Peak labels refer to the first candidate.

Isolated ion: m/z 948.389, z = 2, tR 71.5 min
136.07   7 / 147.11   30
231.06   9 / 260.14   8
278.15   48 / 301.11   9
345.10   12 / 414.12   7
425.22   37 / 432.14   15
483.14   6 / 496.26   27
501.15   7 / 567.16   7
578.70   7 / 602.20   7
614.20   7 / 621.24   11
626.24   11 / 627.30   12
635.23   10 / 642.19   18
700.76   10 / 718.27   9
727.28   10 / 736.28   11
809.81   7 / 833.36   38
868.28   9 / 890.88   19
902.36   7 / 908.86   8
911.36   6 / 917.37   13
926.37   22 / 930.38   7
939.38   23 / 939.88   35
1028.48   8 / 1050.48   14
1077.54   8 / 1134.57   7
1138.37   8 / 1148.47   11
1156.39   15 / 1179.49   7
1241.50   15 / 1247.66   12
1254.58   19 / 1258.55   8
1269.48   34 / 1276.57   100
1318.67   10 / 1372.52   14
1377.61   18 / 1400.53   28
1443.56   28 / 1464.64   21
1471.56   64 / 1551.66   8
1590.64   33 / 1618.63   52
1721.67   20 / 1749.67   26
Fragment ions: y1 147.11, y2 278.15, y3 425.22, y4 496.26, y5 627.30, y9 1028.48, y11 1276.57, y12 1377.61, y13 1464.64, y14 1551.66, y15++ 833.36, y16++ 890.88, b2 231.06, b3 345.10, b4 432.14, b11 1156.39, b12 1269.48, b13 1400.53, b14 1471.56, b15 1618.63, b16 1749.67, y2-H2O 260.14, y11-H2O 1258.55, b4-H2O 414.12, b5-H2O 501.15, b6-H2O 602.20, a13 1372.52, a14 1443.56, a15 1590.64, a16 1721.67, parent-H2O++ 939.38, parent-NH3++ 939.88
Best match: DDNSSTPESNSLMAFMK, carrying a sodium ion in place of a proton (+21.982 Da) at an undetermined site [0.90]

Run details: Taxonomy: Segatella baroniae B14. Recorded for this sample: strain: B14; material: cells; medium: M2-B. Digestion enzyme: trypsin. Instrument: Q Exactive HF; fragmentation: HCD.